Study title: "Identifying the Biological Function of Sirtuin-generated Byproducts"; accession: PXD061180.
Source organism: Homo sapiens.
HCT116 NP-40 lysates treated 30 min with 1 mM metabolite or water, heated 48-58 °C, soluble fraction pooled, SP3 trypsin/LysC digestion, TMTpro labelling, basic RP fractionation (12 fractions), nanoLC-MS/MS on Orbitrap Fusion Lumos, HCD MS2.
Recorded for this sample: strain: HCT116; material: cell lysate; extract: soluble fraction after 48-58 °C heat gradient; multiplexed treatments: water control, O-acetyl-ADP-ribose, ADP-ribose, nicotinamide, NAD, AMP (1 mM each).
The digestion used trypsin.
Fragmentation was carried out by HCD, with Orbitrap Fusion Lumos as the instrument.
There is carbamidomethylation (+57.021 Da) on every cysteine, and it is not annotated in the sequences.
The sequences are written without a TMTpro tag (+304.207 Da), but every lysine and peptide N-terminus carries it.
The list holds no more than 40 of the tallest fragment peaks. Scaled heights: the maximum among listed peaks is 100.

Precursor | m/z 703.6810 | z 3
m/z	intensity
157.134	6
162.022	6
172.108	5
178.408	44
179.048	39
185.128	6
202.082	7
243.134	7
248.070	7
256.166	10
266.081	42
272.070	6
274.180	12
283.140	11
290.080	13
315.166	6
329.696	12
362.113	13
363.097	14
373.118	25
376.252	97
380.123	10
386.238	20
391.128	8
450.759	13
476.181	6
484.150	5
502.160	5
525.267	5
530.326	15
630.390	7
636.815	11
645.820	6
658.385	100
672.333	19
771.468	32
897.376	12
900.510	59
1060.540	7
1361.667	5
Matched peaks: 157.134 -> int AI-CO, 179.048 -> y1, 185.128 -> int AI, 202.082 -> int NS, 243.134 -> int LE, 248.070 -> y2-H2O, 256.166 -> int AIA, 266.081 -> y2, 272.070 -> int EC-H2O, 283.140 -> int PGQ, 290.080 -> int EC, 315.166 -> int LNS, 362.113 -> y3-H2O, 363.097 -> y3-NH3, 373.118 -> int CET-H2O, 376.252 -> b1, 380.123 -> y3, 391.128 -> int CET, 476.181 -> y4-NH3, 525.267 -> int PGQLE, 530.326 -> b3, 630.390 -> a4, 658.385 -> b4, 771.468 -> b5, 900.510 -> b6, 1060.540 -> b7, 1361.667 -> b10
Rank 1: APGQLECETAIAALNSC
Match probability: 0.99
Not ruled out: none
Modified residues: only the fixed ones
Monoisotopic mass: 2108.0203 Da
Bonds covered: 10 of 16
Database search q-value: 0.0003
Organism: Homo sapiens
Measured neutral mass: 2108.021 Da
Peptide ends: one end was not made by the enzyme
Order not fixed by the main ion series: P2-G3, E8-A10, I11-L14